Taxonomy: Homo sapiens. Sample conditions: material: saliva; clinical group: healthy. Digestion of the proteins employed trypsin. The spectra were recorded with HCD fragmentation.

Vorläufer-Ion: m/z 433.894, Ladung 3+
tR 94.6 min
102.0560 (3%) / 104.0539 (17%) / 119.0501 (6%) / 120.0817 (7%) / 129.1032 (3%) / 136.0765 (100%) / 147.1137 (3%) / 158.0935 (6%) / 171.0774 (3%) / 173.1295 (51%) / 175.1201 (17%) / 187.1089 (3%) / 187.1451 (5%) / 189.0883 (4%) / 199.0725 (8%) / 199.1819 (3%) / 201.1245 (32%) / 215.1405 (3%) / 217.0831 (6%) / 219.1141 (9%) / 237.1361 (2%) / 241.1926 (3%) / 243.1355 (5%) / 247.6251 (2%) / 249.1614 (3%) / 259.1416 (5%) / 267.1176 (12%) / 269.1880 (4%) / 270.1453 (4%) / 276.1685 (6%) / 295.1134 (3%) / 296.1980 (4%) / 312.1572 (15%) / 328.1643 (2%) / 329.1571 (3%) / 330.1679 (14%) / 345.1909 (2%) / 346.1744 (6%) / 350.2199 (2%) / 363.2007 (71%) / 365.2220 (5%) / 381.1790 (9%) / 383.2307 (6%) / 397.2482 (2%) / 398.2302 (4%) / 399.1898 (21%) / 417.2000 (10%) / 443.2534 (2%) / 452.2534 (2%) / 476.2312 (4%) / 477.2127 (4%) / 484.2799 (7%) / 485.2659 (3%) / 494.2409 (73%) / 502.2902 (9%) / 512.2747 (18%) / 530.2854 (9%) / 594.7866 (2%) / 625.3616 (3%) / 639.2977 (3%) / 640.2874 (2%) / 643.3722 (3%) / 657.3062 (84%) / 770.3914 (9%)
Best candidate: SLESLIYMSTR
Conf.: 99%
Calculated monoisotopic mass: 1298.6540 Da
Matched intensity: 86%
Bonds covered: 9 of 10
Protein's organism: Homo sapiens
Residues the ladder does not order: S1-L2
Matched peaks: {"175.12": "y_1 +R", "276.17": "y_2 +T", "363.20": "y_3 +S", "494.24": "y_4 +M", "247.63": "y_4^2", "657.31": "y_5 +Y", "329.16": "y_5^2", "770.39": "y_6 +I", "201.12": "b_2 +SL", "330.17": "b_3 +E", "417.20": "b_4 +S", "530.29": "b_5 +L", "643.37": "b_6 +I", "158.09": "y_1-NH3", "259.14": "y_2-NH3", "345.19": "y_3-H2O", "346.17": "y_3-NH3", "476.23": "y_4-H2O", "477.21": "y_4-NH3", "639.30": "y_5-H2O", "312.16": "b_3-H2O", "399.19": "b_4-H2O", "512.27": "b_5-H2O", "625.36": "b_6-H2O", "173.13": "a_2", "502.29": "a_5", "171.08": "ST-H2O internal", "189.09": "ST internal", "199.07": "ES-H2O internal", "215.14": "LE-CO internal", "217.08": "ES internal", "243.14": "LE internal", "267.12": "YM-CO internal", "295.11": "YM internal", "443.25": "LESL internal", "102.06": "E immonium", "104.05": "M immonium", "136.08": "Y immonium"}